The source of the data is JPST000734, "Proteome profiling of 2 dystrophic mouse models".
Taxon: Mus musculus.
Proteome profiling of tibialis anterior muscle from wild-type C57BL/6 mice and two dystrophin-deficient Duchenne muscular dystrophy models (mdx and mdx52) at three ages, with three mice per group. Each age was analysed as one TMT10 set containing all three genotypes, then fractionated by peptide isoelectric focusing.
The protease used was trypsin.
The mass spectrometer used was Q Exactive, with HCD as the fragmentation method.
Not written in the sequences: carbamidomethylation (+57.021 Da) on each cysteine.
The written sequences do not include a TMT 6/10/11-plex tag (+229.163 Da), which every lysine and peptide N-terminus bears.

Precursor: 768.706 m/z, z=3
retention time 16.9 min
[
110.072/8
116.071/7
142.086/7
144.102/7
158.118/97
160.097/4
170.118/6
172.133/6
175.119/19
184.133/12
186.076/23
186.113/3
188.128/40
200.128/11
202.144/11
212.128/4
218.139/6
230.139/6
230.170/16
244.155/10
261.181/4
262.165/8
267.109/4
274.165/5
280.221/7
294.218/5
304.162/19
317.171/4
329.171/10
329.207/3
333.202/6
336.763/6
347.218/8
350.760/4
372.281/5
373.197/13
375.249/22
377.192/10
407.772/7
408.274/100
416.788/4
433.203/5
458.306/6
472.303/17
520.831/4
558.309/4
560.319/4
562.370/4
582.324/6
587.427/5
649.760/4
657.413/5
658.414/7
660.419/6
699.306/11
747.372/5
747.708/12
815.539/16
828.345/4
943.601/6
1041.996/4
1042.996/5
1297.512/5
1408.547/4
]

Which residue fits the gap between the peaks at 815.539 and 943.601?
The spacing comes out at 128.062. That corresponds to glutamine (Q), residue mass 128.059.

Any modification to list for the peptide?
Yes, the peptide carries oxidation on M6.

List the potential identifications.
{"KLDQPM[+15.9949]CEEHEEER": "99%"}

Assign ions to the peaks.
{"y1": 175.119, "y2": 304.162, "y3": 433.203, "y5": 699.306, "y6": 828.345, "b1": 587.427, "b1++": 294.218, "b2++": 350.760, "b3": 815.539, "b3++": 408.274, "b4": 943.601, "b4++": 472.303, "b5++": 520.831, "y10-CH4SO": 1297.512, "prec-CH4SO+++": 747.372, "H immonium": 110.072, "intact tag": 230.170, "prec-CH4SO+++ isotope": 747.708}

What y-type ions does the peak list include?
y1, y2, y3, y5 and y6.

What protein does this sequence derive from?
Tripartite motif-containing 55 (Trim55, G3X8Y1), residues 118 to 131.

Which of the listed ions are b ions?
b1, b2, b3, b4 and b5.

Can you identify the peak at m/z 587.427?
The peak at m/z 587.427 is b1: the first residue (K), charge 1+.